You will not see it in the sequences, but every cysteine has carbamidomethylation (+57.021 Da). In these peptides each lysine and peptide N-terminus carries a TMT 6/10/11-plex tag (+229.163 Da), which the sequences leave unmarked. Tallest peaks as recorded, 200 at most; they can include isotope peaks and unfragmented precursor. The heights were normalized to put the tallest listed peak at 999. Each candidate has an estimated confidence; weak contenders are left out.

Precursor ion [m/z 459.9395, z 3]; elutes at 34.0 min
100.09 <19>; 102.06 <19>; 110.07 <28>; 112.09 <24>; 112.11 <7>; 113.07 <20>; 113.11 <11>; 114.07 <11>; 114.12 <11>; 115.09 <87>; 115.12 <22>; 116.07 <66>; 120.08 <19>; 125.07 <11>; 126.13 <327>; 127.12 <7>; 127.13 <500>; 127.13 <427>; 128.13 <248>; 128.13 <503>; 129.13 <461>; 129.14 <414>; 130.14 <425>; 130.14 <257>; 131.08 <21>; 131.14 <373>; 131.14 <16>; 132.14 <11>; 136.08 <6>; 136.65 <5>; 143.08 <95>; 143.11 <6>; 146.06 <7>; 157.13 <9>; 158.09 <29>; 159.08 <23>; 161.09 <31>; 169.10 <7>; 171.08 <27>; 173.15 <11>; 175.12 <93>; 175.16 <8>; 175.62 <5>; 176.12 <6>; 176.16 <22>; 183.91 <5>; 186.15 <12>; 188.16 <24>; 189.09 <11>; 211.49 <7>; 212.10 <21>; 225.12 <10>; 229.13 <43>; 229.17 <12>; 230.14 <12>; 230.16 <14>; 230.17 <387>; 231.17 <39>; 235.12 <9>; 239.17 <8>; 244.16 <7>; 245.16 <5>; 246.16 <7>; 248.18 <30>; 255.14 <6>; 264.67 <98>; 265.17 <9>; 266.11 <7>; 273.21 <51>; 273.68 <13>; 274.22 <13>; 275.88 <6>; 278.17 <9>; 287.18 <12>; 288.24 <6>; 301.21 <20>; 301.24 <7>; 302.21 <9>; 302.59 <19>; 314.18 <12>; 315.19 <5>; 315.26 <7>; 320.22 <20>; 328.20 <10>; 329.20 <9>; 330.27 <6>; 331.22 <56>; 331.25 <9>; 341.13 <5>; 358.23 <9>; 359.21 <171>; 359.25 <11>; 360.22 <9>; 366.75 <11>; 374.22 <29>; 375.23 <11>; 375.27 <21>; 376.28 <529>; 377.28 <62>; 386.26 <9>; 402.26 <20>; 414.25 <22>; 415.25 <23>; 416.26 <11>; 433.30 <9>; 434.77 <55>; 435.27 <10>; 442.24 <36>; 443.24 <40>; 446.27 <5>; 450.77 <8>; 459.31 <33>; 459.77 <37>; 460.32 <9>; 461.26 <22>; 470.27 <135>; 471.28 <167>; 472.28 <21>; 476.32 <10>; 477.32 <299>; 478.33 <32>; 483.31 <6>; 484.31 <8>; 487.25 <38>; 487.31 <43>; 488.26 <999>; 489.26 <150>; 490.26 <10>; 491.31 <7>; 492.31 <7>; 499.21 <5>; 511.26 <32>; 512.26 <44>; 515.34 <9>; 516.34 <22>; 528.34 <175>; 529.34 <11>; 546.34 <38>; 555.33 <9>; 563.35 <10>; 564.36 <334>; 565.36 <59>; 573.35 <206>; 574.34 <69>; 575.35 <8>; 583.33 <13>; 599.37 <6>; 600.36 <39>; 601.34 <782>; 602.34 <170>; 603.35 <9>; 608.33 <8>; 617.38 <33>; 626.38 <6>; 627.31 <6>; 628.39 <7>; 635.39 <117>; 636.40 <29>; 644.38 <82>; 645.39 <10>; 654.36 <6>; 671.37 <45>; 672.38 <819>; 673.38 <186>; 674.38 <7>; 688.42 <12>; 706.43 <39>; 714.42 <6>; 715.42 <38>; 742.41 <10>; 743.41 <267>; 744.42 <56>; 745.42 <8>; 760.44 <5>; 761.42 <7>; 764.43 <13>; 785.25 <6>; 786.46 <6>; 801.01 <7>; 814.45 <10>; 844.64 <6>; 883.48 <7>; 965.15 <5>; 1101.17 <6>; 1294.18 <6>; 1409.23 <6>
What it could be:
- EEIAAASTK	99%
Molecular formula: C54[13C]8H106N12[15N]2O20
Calculated mass: 1376.7917 Da
Mass error: +3.6 ppm
Intensity explained: 82%
Cleavages seen: 8 of 8
Source protein: Triadin (Trdn, E9Q9K5)
Protein's organism: Mus musculus
Precursor neutral mass: 1376.797 Da
What each peak is:
  376.28 y1
  477.32 y2
  239.17 y2^2
  564.36 y3
  635.39 y4
  706.43 y5
  359.21 b1
  488.26 b2
  601.34 b3
  672.38 b4
  743.41 b5
  814.45 b6
  359.25 y1-NH3
  459.31 y2-H2O
  230.16 y2-H2O^2
  546.34 y3-H2O
  273.68 y3-H2O^2
  617.38 y4-H2O
  688.42 y5-H2O
  760.44 y6-NH3
  583.33 b3-H2O
  654.36 b4-H2O
  883.48 b7-H2O
  331.22 a1
  573.35 a3
  644.38 a4
  715.42 a5
  786.46 a6
  115.09 int(AA-CO)
  131.08 int(AS-CO)
  143.08 int(AA)
  159.08 int(AS)
  161.09 int(ST-CO)
  171.08 int(ST-H2O)
  189.09 int(ST)
  102.06 Imm-E
  230.17 tag ion
  126.13 reporter ion
  127.12 reporter ion
  127.13 reporter ion
  127.13 reporter ion
  128.13 reporter ion
  128.13 reporter ion
  129.13 reporter ion
  129.14 reporter ion
  130.14 reporter ion
  130.14 reporter ion
  131.14 reporter ion
  131.14 reporter ion
  132.14 reporter ion+i
  231.17 tag ion+i
  360.22 b1+i
  377.28 y1+i
  460.32 y2-H2O+i
  478.33 y2+i
  489.26 b2+i
  490.26 b2+2i
  565.36 y3+i
  574.34 a3+i
  575.35 a3+2i
  602.34 b3+i
  603.35 b3+2i
  636.40 y4+i
  645.39 a4+i
  673.38 b4+i
  674.38 b4+2i
  744.42 b5+i
  745.42 b5+2i

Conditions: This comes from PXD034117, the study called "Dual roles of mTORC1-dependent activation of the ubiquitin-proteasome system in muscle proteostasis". The analysed material came from Mus musculus. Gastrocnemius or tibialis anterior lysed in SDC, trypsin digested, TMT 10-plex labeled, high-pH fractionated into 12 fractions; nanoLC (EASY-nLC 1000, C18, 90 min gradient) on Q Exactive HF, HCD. Sample conditions: material: skeletal muscle. Proteolytic enzyme: trypsin. The instrument in this experiment was Q Exactive HF.